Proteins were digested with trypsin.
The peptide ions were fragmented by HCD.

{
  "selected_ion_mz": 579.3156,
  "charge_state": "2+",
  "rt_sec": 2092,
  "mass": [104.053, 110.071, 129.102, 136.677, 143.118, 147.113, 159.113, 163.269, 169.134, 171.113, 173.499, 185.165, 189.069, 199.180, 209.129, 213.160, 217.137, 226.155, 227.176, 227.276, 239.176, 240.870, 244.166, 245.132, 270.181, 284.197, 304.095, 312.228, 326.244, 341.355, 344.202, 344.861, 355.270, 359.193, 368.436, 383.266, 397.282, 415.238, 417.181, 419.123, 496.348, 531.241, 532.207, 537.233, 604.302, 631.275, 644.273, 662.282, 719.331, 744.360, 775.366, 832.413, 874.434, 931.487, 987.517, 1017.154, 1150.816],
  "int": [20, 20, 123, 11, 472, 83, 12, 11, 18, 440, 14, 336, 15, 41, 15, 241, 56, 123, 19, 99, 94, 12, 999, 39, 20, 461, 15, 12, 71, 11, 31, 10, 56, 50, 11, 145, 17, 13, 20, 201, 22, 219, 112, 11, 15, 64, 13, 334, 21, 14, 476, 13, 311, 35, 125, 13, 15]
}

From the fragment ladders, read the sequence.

The 2+ precursor at m/z 579.3156 corresponds to a neutral mass of 1156.617 Da.

y series, read from the C-terminus, starting from water plus a proton (19.018):
y1 147.113: +128.095 = K
y2 244.166: +97.053 = P
y3 359.193: +115.027 = D
y5 531.241: +172.048 = possibly D + G (order not shown)
y6 662.282: +131.041 = M
y7 775.366: +113.084 = L/I
y8 874.434: +99.068 = V
y9 987.517: +113.083 = L/I
Whole peptide (MH+) minus the last y ion: 170.11 = possibly A + V, or G + L/I (order not shown)

In the b series, reading runs from the N-terminus and begins at a proton (1.007):
b2 171.113: +170.106 = possibly A + V, or G + L/I (order not shown)
b3 284.197: +113.084 = L/I
b4 383.266: +99.069 = V
b5 496.348: +113.082 = L/I

Combined: <170.106>LVLM<172.048>DPK. These steps give only the mass of each gap. Read L as L or I.

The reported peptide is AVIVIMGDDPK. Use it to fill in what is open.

170.106 Da is AV, whose residues add up to 170.106.
172.048 Da is GD, whose residues add up to 172.048.
Peptide mass: 1156.616 Da (calculated).

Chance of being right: 0.99
Explained peaks:
244.17 → y2
775.37 → y7
143.12 → a2
284.20 → b3
171.11 → b2
185.17 → int(VI-CO)
662.28 → y6
874.43 → y8
213.16 → int(VI)
531.24 → y5
419.12 → int(MGDD)
383.27 → b4
987.52 → y9
226.16 → y2-H2O
129.10 → y1-H2O
147.11 → y1
217.14 → int(IM-CO)
355.27 → a4
359.19 → y3
245.13 → int(IM)
344.20 → int(VIM)
496.35 → b5
104.05 → Imm-M
417.18 → int(IMGD)
304.10 → int(MGD)
189.07 → int(MG)
644.27 → y6-H2O
312.23 → int(VIV)
Likely co-fragmented peptide: IIVIDVSENR, charge 2, m/z 579.33; its peaks: b2 227.18, b3 326.24, y5 604.30, y6 719.33, y7 832.41, y8 931.49